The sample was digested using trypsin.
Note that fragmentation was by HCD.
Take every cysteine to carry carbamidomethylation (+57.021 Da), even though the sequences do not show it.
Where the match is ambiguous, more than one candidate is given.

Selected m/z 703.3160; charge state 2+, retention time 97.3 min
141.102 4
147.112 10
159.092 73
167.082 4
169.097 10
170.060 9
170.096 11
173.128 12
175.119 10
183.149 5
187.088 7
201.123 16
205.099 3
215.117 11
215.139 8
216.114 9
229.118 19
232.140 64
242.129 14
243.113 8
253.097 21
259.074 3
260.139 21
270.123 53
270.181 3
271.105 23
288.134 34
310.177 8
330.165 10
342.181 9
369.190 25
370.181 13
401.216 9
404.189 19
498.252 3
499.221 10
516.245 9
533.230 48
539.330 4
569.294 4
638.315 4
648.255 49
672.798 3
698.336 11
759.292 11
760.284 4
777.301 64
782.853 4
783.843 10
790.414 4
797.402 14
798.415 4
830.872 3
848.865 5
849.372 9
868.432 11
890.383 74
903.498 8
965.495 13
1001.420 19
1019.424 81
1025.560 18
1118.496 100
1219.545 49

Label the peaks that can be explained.
y10: 1118.50
y9: 1019.42
y8: 890.38
W immonium: 159.09
y7: 777.30
y2: 232.14
b2-H2O: 270.12
y6: 648.26
y11: 1219.55
y5: 533.23
b2: 288.13
b3-H2O: 369.19
a2: 260.14
internal-VE: 229.12
y4: 404.19
y9-H2O: 1001.42
internal-TV: 201.12
internal-TV-CO: 173.13
y2-NH3: 215.12
y7-H2O: 759.29
internal-TVE: 330.17
y1: 175.12
b4: 516.25

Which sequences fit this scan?
WTVELEDEGDGR, very high, 99%

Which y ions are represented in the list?
y1, y2, y4, y5, y6, y7, y8, y9, y10 and y11.

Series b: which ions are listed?
b2 and b4.

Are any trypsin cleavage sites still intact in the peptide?
No, none.